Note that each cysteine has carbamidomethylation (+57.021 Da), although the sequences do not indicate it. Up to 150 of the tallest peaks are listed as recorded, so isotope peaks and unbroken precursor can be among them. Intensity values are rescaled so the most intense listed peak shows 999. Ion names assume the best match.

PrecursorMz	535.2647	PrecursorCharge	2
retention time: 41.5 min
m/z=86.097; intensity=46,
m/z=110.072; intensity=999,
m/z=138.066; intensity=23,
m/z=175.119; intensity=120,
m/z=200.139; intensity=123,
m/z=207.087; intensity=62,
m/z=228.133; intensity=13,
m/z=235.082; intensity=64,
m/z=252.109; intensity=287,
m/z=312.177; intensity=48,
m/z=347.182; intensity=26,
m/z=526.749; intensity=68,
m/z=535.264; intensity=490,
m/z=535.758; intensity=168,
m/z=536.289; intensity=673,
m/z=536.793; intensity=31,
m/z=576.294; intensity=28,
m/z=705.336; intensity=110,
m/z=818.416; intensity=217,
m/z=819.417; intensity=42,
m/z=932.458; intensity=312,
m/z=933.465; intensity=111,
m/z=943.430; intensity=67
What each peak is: immonium L/I (86.097), immonium H (110.072), y1 (175.119), internal-NI-CO (200.139), internal-NI (228.133), b2-NH3 (235.082), b2 (252.109), b3-H2O (347.182), precursor-NH3^2+ (526.749), precursor^2+ (535.264), y4 (576.294), y5 (705.336), y6 (818.416), y6 isotope (819.417), y7 (932.458), y7 isotope (933.465)
Proposed sequence: HNIECIQR
Conf.: confident
Alternative assignments: none in contention
Mods: only the fixed ones
Elemental formula: C43H72N16O14S
Calculated mass: 1068.5135 Da
Precursor mass error: +1.3 ppm
Bond coverage: 5 of 7
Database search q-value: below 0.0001
Protein's organism: Pseudomonas putida
Stretches of unproven order: C5-Q7

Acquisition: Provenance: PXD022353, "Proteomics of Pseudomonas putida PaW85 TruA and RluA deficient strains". The specimen is from Pseudomonas putida KT2440. Conditions of this sample: strain: PaW85 (KT2440 isogenic); material: whole cells; genotype: truA deletion; medium: M9 glucose + casamino acids; time: mid-log phase. The proteins had been digested by trypsin. MS instrument: LTQ Orbitrap XL.